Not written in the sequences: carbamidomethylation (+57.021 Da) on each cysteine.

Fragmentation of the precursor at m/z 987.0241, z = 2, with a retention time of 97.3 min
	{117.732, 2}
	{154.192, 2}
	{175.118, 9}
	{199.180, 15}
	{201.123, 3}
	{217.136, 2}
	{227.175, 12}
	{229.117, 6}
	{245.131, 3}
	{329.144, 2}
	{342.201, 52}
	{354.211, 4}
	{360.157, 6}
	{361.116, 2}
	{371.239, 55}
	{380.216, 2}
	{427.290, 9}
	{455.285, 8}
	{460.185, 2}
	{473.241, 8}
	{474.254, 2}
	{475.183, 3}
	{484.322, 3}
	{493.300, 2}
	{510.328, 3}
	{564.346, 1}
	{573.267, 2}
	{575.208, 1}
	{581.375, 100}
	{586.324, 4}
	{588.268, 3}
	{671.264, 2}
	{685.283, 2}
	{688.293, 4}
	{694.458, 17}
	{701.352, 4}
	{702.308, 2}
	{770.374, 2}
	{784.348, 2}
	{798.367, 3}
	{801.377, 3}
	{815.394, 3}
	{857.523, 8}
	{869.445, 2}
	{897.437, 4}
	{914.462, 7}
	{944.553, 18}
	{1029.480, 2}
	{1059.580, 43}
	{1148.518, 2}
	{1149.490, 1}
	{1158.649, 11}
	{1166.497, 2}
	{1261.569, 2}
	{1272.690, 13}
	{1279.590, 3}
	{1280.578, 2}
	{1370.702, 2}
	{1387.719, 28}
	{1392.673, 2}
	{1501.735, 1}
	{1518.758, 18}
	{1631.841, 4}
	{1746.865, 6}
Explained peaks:
mz,ion
175.118,y1 +R
371.239,y3 +PV
484.322,y4 +I
581.375,y5 +P
694.458,y6 +I
857.523,y7 +Y
944.553,y8 +S
1059.580,y9 +D
1158.649,y10 +V
1272.690,y11 +N
1387.719,y12 +D
1518.758,y13 +M
1631.841,y14 +L
1746.865,y15 +D
227.175,b2 +IL
342.201,b3 +D
455.285,b4 +L
586.324,b5 +M
701.352,b6 +D
815.394,b7 +N
914.462,b8 +V
1029.480,b9 +D
1279.590,b11 +SY
1392.673,b12 +I
354.211,y3-NH3
564.346,y5-NH3
1370.702,y12-NH3
1501.735,y13-NH3
798.367,b7-NH3
897.437,b8-NH3
1261.569,b11-H2O
199.180,a2
427.290,a4
201.123,internal LD-CO
217.136,internal LM-CO
229.117,internal LD
245.131,internal LM
329.144,internal DNV
360.157,internal DLM
361.116,internal MDN
460.185,internal MDNV
473.241,internal LDLM
475.183,internal DLMD
Best match: ILDLMDNVDSYIPIPVR [very strong]
Theoretical neutral mass: 1972.0339 Da
Precursor error: -0.2 ppm
Cleavages seen: 14 of 16
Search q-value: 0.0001
Observed mass: 1972.034 Da

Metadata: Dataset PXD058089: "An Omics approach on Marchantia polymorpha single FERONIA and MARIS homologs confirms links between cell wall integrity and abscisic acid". Sample species: Marchantia polymorpha. The sample: run type: fraction series; material: thallus with rhizoids; pooled conditions: Tak-1, Tak-2, Mpfer-1, Mpmri-1; extract: strong cation exchange fractionation; fraction: SCX fraction 7. The peptides come from proteins digested with trypsin. Fragmentation was carried out by HCD, with Q Exactive Plus as the instrument.